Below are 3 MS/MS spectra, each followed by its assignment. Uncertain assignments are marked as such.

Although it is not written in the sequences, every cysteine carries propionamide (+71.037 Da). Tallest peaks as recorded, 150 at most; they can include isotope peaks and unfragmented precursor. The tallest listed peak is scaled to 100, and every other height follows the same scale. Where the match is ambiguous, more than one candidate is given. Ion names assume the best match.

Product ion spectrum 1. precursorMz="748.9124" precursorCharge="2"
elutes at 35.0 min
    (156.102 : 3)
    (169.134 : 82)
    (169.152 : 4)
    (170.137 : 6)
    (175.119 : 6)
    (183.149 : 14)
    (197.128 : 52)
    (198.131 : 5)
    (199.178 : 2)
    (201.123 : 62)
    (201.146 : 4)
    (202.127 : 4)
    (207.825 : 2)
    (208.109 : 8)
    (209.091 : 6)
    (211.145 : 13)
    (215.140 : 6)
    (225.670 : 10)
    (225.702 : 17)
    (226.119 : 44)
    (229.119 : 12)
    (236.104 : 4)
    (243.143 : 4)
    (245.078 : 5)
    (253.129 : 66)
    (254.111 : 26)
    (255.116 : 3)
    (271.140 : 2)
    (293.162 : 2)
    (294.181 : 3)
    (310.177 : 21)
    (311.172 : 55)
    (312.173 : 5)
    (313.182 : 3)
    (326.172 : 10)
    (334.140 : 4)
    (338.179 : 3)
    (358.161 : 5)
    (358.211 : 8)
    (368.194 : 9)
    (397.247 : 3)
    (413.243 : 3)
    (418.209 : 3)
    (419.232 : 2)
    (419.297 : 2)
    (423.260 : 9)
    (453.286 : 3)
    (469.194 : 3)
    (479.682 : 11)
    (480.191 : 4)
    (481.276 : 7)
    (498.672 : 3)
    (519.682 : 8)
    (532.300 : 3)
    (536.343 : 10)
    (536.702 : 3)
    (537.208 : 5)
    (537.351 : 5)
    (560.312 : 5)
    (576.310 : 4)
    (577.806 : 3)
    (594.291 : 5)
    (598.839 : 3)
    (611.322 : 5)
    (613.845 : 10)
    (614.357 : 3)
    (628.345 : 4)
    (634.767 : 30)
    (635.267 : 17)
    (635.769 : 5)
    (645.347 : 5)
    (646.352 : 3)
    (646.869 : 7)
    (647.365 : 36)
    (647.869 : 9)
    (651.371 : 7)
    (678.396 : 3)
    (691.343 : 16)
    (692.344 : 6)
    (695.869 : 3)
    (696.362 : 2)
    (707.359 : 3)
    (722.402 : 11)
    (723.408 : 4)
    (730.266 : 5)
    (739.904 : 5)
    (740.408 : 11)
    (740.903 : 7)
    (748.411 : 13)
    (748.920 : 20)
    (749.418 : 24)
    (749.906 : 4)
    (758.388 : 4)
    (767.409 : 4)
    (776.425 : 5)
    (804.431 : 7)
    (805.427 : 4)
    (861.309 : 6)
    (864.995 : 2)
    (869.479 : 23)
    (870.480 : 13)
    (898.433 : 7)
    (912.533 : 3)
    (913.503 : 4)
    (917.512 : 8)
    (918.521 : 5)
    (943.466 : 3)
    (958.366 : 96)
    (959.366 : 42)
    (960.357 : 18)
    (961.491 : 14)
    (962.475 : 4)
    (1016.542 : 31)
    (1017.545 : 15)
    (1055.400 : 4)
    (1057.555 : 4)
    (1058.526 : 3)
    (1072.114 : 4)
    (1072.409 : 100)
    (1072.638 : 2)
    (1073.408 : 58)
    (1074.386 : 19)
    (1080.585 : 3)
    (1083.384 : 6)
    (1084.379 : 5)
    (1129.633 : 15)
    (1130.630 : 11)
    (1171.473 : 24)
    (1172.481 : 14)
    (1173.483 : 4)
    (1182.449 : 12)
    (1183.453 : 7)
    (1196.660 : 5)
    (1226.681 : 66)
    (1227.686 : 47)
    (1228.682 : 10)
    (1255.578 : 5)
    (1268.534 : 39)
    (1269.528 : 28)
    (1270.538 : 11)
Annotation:
310.177: y2 +YK
423.260: y3 +L
536.343: y4 +I
651.371: y5 +D
722.402: y6 +A
869.479: y7 +F
1016.542: y8 +F
1129.633: y9 +L
1226.681: y10 +P
613.845: y10++
271.140: b2 +(fo)-NK
368.194: b3 +P
481.276: b4 +L
628.345: b5 +F
961.491: b8 +FAD
253.129: b2-H2O
254.111: b2-NH3
611.322: b5-NH3
758.388: b6-NH3
943.466: b8-H2O
243.143: a2
739.904: precursor-H2O++
740.408: precursor-NH3++
334.140: internal FAD
358.211: internal PLF
691.343: internal PLFFAD
255.116: b2-NH3 isotope
537.351: y4 isotope
692.344: internal PLFFAD isotope
723.408: y6 isotope
740.903: precursor-NH3++ isotope
870.480: y7 isotope
1017.545: y8 isotope
1130.630: y9 isotope
1227.686: y10 isotope
1228.682: y10 2nd isotope
Suggested sequence: (fo)-NKPLFFADILYK (0.85)
Chemical formula: C74H109N15O18
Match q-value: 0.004
Source protein: Annexin (Anxa6, Q99JX6)
Protein positions: 593-604
Precursor neutral mass: 1495.810 Da

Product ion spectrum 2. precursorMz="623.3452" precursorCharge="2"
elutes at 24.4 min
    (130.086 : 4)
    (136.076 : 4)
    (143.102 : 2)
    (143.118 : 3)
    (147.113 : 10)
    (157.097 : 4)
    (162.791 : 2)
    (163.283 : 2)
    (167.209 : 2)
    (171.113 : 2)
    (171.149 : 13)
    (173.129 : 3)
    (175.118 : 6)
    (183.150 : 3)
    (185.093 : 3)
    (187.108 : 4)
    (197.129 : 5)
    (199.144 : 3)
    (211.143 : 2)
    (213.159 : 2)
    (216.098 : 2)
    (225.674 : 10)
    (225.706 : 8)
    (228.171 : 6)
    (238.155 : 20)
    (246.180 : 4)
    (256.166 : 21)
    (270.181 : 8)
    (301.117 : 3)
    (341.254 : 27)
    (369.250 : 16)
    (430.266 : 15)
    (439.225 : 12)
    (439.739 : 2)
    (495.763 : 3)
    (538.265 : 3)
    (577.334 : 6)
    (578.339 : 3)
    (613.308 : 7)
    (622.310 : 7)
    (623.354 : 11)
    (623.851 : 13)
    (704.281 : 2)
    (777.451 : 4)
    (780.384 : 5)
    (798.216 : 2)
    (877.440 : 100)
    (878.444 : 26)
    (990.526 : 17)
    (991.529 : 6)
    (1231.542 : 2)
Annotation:
175.118: y1 +R
538.265: y4 +EAY
780.384: y6 +LE
877.440: y7 +P
439.225: y7++
990.526: y8 +L
495.763: y8++
157.097: b1 +(fo)-K
256.166: b2 +V
369.250: b3 +L
238.155: b2-H2O
228.171: a2
341.254: a3
183.150: internal LP-CO
211.143: internal LP
213.159: internal VL
136.076: Y immonium
878.444: y7 isotope
991.529: y8 isotope
Suggested sequence: (fo)-KVLPLEEAYR (0.85)
Chemical formula: C57H92N14O17
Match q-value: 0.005
Source protein: EH domain-containing protein 4 (Ehd4, Q9EQP2)
Protein positions: 35-44
Precursor neutral mass: 1244.676 Da

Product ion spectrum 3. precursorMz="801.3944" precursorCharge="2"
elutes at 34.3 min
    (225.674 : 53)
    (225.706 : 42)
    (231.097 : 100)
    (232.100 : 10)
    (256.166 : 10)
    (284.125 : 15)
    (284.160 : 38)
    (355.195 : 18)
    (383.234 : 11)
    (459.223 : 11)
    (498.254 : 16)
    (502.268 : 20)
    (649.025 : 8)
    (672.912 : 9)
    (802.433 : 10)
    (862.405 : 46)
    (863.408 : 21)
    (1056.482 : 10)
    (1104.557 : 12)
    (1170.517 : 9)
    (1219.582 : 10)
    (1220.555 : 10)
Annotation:
862.405: y8
1104.557: y10 +LE
1219.582: y11 +D
284.160: b3 +(fo)-AAL
383.234: b4 +V
498.254: b5 +D
459.223: y4-NH3
256.166: a3
284.125: internal EPG
863.408: y8 isotope
Suggested sequence: (fo)-AALVDLEPGTMDSVR (0.40)
Precursor neutral mass: 1600.774 Da

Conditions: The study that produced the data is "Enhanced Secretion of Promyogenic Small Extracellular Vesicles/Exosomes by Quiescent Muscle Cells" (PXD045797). The biological source of the sample is Mus musculus. Peptides were generated by digestion with trypsin. The spectra come from Orbitrap Exploris 240, and fragmentation was by HCD.